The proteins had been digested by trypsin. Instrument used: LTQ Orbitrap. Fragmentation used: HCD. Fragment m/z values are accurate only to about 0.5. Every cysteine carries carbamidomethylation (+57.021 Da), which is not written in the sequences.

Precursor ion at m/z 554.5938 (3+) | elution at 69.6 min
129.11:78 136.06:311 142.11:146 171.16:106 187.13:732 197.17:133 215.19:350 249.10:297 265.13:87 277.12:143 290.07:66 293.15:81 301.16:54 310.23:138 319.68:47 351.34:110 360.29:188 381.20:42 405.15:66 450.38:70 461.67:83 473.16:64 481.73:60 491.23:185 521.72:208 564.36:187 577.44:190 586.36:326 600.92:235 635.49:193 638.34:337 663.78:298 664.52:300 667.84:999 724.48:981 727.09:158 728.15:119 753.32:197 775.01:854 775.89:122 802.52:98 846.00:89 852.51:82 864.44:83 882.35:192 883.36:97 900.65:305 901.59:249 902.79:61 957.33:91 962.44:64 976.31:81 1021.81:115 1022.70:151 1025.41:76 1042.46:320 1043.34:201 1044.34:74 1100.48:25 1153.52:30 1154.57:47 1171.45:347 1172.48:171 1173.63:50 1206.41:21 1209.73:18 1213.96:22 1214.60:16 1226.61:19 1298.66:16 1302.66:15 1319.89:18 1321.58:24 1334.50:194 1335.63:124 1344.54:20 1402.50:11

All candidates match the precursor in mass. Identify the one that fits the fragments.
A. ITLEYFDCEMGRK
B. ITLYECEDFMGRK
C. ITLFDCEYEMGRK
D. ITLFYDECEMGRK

The answer is B. Series b and y, matched ions: 13 for A, 16 for B, 11 for C and 14 for D.

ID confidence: confident
Matched peaks: 129.11 y1-H2O, 136.06 imm. Y, 187.13 a2, 197.17 b2-H2O, 215.19 b2, 310.23 b3-H2O, 319.68 y5 2+, 360.29 y3, 491.23 y4 or b4, 521.72 y8 2+, 577.44 b9-H2O 2+ or y9-H2O 2+, 586.36 y9 2+ or b9 2+, 638.34 y5, 667.84 y10 2+, 724.48 y11 2+, 753.32 y6, 775.01 y12 2+, 882.35 y7, 883.36 y7 isotope, 1025.41 y8-NH3, 1042.46 y8, 1043.34 y8 isotope, 1171.45 y9 or b9, 1334.50 y10, 1335.63 y10 isotope